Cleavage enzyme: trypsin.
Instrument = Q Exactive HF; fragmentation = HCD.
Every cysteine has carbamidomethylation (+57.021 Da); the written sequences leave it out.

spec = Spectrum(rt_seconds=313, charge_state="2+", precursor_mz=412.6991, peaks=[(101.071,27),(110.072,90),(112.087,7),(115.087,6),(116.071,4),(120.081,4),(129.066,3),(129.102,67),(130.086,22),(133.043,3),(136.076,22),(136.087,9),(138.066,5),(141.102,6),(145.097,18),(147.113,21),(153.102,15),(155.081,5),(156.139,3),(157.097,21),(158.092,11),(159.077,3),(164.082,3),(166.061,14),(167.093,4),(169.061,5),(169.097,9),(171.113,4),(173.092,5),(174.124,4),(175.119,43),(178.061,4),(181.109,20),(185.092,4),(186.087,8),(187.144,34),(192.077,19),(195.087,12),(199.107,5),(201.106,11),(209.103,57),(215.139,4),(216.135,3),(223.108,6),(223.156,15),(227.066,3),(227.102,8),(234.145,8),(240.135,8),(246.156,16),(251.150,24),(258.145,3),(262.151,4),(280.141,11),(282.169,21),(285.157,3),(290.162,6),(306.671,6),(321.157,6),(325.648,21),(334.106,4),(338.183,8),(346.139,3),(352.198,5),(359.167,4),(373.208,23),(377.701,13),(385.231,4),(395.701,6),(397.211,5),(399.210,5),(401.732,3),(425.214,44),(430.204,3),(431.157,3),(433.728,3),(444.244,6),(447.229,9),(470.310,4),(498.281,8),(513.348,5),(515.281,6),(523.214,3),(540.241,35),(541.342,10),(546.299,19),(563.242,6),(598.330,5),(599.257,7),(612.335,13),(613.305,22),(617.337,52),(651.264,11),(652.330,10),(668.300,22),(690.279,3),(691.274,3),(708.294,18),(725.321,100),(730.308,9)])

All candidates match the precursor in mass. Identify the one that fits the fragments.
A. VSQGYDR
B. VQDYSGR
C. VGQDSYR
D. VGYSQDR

VGQDSYR, listed as C. How many b and y ions does each candidate match? 2 for A, 2 for B, 8 for C and 4 for D.

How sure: confident
Interpreted peaks:
725.32  y6
129.10  a2
425.21  y3
175.12  y1
540.24  y4
101.07  Imm-Q
136.08  Imm-Y
668.30  y5
325.65  y5-18^2
157.10  b2
708.29  y6-17
158.09  y1-17
338.18  y2
112.09  Imm-R-17
321.16  y2-17
523.21  y4-17
285.16  b3